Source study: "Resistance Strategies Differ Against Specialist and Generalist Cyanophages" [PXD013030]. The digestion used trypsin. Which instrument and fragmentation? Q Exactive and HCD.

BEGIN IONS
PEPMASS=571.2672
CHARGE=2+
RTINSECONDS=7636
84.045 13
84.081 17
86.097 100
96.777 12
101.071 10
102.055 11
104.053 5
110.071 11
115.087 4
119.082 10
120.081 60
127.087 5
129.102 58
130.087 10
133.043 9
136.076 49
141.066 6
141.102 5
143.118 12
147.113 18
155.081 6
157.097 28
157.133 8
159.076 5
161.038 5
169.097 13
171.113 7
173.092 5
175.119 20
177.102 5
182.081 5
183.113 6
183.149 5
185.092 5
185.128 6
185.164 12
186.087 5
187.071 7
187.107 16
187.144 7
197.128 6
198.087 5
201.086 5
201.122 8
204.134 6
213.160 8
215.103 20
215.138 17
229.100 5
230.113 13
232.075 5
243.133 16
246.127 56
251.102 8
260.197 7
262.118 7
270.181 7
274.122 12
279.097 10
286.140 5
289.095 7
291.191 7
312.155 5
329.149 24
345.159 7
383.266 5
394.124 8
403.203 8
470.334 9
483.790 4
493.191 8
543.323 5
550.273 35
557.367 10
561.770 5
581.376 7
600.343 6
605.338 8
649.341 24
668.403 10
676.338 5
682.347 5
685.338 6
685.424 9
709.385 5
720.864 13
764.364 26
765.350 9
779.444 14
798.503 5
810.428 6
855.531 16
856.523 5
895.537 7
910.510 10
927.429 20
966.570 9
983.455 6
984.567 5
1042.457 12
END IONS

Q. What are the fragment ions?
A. 175.119 is y1, 403.203 is y3, 550.273 is y4, 649.341 is y5, 764.364 is y6, 927.429 is y7, 1042.457 is y8, 215.103 is b2, 493.191 is b4, 187.107 is a2, 394.124 is int. DYD, 120.081 is imm. F, 136.076 is imm. Y

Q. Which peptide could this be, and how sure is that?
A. VDYDVFNNR (99%)

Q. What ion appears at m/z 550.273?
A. For m/z 550.273, the assignment is y4: the last 4 residues (FNNR), charge 1+.

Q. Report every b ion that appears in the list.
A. b2 and b4.